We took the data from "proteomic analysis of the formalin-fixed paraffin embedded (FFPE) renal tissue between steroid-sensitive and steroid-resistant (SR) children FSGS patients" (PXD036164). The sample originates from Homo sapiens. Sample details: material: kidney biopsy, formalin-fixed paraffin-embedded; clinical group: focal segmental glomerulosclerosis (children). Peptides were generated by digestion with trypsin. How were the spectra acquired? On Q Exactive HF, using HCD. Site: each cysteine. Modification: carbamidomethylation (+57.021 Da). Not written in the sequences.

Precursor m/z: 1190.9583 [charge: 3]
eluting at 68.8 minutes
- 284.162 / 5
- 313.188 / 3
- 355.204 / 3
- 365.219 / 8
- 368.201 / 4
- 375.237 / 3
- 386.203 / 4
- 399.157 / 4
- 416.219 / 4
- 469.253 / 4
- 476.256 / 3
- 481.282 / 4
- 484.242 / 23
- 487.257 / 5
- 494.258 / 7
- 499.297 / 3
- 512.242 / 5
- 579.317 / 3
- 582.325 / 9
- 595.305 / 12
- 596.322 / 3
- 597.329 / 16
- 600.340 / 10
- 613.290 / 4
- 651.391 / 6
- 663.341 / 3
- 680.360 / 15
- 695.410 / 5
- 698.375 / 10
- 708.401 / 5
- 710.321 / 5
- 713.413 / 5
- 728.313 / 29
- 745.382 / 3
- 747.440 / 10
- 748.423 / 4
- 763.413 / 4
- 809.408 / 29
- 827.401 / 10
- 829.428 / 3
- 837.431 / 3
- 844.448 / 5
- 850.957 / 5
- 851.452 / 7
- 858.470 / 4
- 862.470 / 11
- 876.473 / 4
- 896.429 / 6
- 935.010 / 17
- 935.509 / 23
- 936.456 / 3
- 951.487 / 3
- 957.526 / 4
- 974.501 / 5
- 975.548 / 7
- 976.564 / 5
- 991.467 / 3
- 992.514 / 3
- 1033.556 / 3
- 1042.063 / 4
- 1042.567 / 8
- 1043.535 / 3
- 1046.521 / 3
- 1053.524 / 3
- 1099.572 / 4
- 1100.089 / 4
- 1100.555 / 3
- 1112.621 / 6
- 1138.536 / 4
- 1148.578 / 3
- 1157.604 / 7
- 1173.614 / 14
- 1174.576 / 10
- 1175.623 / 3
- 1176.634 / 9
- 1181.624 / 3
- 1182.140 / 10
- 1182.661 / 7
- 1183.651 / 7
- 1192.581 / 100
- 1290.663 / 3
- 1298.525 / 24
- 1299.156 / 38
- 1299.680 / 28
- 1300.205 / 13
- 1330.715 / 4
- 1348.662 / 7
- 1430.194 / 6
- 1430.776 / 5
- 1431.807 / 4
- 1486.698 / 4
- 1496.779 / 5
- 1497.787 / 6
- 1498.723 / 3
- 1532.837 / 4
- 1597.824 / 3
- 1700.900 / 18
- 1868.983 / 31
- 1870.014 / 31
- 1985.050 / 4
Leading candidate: ITSVQAIYVPADDLTDPAPATTFAHLDATTVLSR - 90%
Chemical formula: C159H252N40O53
Precursor mass error: +7.8 ppm
Share of listed intensity explained: 28%
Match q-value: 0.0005
From protein: ATP synthase F(1) complex subunit beta, mitochondrial (ATP5F1B, P06576)
Protein's organism: Homo sapiens
Measured neutral mass: 3569.853 Da
Stretches of unproven order: I1-A6, P10-D13, L14-T15, P17-A18, P19-A20, H25-L26, A28-T29, T30-V31, L32-R34
Annotated peaks: {"375.237": "y3", "747.440": "y7", "862.470": "y8", "1112.621": "y10", "1183.651": "y11", "1330.715": "y12", "1532.837": "y14", "1700.900": "y16", "850.957": "y16++", "1868.983": "y18", "935.010": "y18++", "992.514": "y19++", "1099.572": "y21++", "600.340": "b6", "713.413": "b7", "876.473": "b8", "975.548": "b9", "1498.723": "b29++", "365.219": "y7-H2O++", "844.448": "y8-H2O", "1148.578": "y22-NH3++", "284.162": "b3-H2O", "582.325": "b6-H2O", "695.410": "b7-H2O", "858.470": "b8-H2O", "957.526": "b9-H2O", "313.188": "internal-QAI", "386.203": "internal-SVQA", "416.219": "internal-TSVQ", "476.256": "internal-QAIY", "613.290": "internal-PADDLT", "851.452": "y16++ iso1", "935.509": "y18++ iso1"}